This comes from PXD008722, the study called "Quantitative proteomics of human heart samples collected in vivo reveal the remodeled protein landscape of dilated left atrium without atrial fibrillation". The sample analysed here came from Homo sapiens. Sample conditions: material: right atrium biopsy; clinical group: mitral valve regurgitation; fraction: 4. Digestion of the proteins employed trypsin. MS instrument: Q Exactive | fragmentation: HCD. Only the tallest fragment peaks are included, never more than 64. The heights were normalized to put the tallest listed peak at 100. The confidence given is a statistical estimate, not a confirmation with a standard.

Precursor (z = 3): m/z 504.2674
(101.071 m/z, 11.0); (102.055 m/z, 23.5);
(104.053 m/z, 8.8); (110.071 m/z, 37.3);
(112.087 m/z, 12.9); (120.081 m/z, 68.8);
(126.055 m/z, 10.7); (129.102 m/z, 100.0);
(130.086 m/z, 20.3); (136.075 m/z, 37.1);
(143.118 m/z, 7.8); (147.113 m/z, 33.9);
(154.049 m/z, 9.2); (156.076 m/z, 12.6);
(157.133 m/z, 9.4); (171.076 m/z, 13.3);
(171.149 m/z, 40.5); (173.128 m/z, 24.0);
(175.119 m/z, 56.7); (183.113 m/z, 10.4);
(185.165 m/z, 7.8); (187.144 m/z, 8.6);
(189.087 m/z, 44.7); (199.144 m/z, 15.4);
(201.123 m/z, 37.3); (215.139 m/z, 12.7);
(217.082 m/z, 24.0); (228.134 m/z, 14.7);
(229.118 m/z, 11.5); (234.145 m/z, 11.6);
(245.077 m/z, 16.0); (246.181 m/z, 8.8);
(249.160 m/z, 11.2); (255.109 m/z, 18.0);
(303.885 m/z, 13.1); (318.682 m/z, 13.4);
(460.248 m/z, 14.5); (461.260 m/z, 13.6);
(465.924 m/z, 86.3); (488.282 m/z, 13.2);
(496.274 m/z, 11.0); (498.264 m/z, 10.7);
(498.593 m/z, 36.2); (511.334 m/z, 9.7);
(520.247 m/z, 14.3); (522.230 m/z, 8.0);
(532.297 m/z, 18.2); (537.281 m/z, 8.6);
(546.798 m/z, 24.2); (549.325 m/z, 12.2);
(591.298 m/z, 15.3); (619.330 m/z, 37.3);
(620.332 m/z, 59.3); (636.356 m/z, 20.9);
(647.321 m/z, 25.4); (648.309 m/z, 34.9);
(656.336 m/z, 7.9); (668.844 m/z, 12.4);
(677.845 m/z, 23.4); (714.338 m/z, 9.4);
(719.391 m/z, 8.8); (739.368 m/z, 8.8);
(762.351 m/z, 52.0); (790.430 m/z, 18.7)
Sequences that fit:
* DRFTQNLSAFRR (99%)
PTMs: none; Molecular formula: C65H103N23O19; Error: +0.2 ppm; Share of listed intensity explained: 44%; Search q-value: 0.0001; Taxon: Homo sapiens; Observed mass: 1509.780 Da
Peak annotations:
(101.071 m/z, 11.0) <Q immonium>; (102.055 m/z, 23.5) <n/a>;
(104.053 m/z, 8.8) <n/a>; (110.071 m/z, 37.3) <n/a>;
(112.087 m/z, 12.9) <R-NH3 immonium>; (120.081 m/z, 68.8) <F immonium>;
(126.055 m/z, 10.7) <n/a>; (129.102 m/z, 100.0) <n/a>;
(130.086 m/z, 20.3) <n/a>; (136.075 m/z, 37.1) <n/a>;
(143.118 m/z, 7.8) <n/a>; (147.113 m/z, 33.9) <n/a>;
(154.049 m/z, 9.2) <n/a>; (156.076 m/z, 12.6) <n/a>;
(157.133 m/z, 9.4) <n/a>; (171.076 m/z, 13.3) <n/a>;
(171.149 m/z, 40.5) <n/a>; (173.128 m/z, 24.0) <n/a>;
(175.119 m/z, 56.7) <y1>; (183.113 m/z, 10.4) <n/a>;
(185.165 m/z, 7.8) <n/a>; (187.144 m/z, 8.6) <n/a>;
(189.087 m/z, 44.7) <n/a>; (199.144 m/z, 15.4) <n/a>;
(201.123 m/z, 37.3) <n/a>; (215.139 m/z, 12.7) <n/a>;
(217.082 m/z, 24.0) <n/a>; (228.134 m/z, 14.7) <n/a>;
(229.118 m/z, 11.5) <n/a>; (234.145 m/z, 11.6) <n/a>;
(245.077 m/z, 16.0) <n/a>; (246.181 m/z, 8.8) <n/a>;
(249.160 m/z, 11.2) <n/a>; (255.109 m/z, 18.0) <b2-NH3>;
(303.885 m/z, 13.1) <n/a>; (318.682 m/z, 13.4) <y5++>;
(460.248 m/z, 14.5) <n/a>; (461.260 m/z, 13.6) <y3-NH3>;
(465.924 m/z, 86.3) <y11+++>; (488.282 m/z, 13.2) <n/a>;
(496.274 m/z, 11.0) <y8++>; (498.264 m/z, 10.7) <precursor-H2O+++>;
(498.593 m/z, 36.2) <precursor-NH3+++>; (511.334 m/z, 9.7) <n/a>;
(520.247 m/z, 14.3) <b4>; (522.230 m/z, 8.0) <n/a>;
(532.297 m/z, 18.2) <y4-NH3>; (537.281 m/z, 8.6) <n/a>;
(546.798 m/z, 24.2) <y9++>; (549.325 m/z, 12.2) <y4>;
(591.298 m/z, 15.3) <n/a>; (619.330 m/z, 37.3) <y5-NH3>;
(620.332 m/z, 59.3) <y10++>; (636.356 m/z, 20.9) <y5>;
(647.321 m/z, 25.4) <n/a>; (648.309 m/z, 34.9) <b5>;
(656.336 m/z, 7.9) <n/a>; (668.844 m/z, 12.4) <b11++>;
(677.845 m/z, 23.4) <n/a>; (714.338 m/z, 9.4) <n/a>;
(719.391 m/z, 8.8) <n/a>; (739.368 m/z, 8.8) <n/a>;
(762.351 m/z, 52.0) <b6>; (790.430 m/z, 18.7) <n/a>